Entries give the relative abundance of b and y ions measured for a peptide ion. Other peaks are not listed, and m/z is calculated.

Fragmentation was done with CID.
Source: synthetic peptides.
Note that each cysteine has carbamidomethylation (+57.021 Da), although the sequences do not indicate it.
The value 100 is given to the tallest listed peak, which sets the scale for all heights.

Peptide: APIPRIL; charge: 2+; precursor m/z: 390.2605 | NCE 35
169.097/15.0 b(2)
282.181/28.0 b(3)
306.216/18.0 y(5)^2+
324.713/3.0 b(6)^2+
354.742/42.0 y(6)^2+
498.340/100.0 y(4)
611.424/23.0 y(5)
648.419/1.0 b(6)
708.477/2.0 y(6)

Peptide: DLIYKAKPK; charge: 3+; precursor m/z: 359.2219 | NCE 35
147.113/9.0 y(1)
222.152/1.0 y(4)^2+
229.118/10.0 b(2)
244.166/6.0 y(2)
286.200/9.0 y(5)^2+
317.184/6.0 b(5)^2+
342.202/18.0 b(3)
352.703/43.0 b(6)^2+
367.732/15.0 y(6)^2+
372.261/4.0 y(3)
416.750/11.0 b(7)^2+
424.274/100.0 y(7)^2+
443.298/11.0 y(4)
465.276/13.0 b(8)^2+
480.816/7.0 y(8)^2+
505.266/1.0 b(4)
571.393/6.0 y(5)

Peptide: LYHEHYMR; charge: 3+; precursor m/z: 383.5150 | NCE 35
175.119/3.0 y(1)
235.115/4.0 y(3)^2+
277.155/11.0 b(2)
303.644/5.0 y(4)^2+
306.159/67.0 y(2)
340.661/15.0 b(5)^2+
368.166/11.0 y(5)^2+
414.214/4.0 b(3)
422.193/3.0 b(6)^2+
436.695/100.0 y(6)^2+
469.223/12.0 y(3)
487.713/3.0 b(7)^2+
518.227/81.0 y(7)^2+
606.282/6.0 y(4)
680.315/2.0 b(5)
735.324/6.0 y(5)